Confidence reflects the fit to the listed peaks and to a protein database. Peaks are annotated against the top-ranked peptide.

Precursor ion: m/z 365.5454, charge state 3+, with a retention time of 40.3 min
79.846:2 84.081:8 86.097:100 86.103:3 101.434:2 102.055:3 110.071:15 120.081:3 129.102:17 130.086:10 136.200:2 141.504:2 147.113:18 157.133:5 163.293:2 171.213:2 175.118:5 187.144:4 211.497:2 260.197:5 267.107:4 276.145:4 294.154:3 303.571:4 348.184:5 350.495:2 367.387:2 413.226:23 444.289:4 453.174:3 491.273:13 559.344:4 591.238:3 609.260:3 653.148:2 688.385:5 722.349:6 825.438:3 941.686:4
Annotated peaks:
84.081 K-NH3 immonium
86.097 L/I immonium
102.055 E immonium
110.071 H immonium
129.102 y1-H2O
130.086 y1-NH3
147.113 y1
187.144 y3 2+
260.197 y2
267.107 int. HE
294.154 int. GVH
413.226 y7 2+
453.174 int. HEAD
491.273 y9 2+
559.344 y5
688.385 y6
722.349 b7
825.438 y7
Sequence: LGVHEADLLK, almost certain, 99%
Modifications: none
Molecular formula: C49H83N13O15
Precursor mass error: +1.1 ppm
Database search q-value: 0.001
From protein: NAD(P) transhydrogenase, mitochondrial (NNT, P11024)
Protein's organism: Bos taurus
Specificity: one end was not made by the enzyme

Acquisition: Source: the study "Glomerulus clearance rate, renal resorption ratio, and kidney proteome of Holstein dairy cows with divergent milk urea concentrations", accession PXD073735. Organism of origin: Bos taurus. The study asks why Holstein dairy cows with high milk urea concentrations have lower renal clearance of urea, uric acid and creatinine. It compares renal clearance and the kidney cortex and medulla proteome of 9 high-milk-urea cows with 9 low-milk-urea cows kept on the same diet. Conditions of this sample: strain: German Holstein; material: kidney cortex and medulla; medium: total mixed ration, 15% crude protein. Digestion was done with trypsin. Instrument | Q Exactive HF.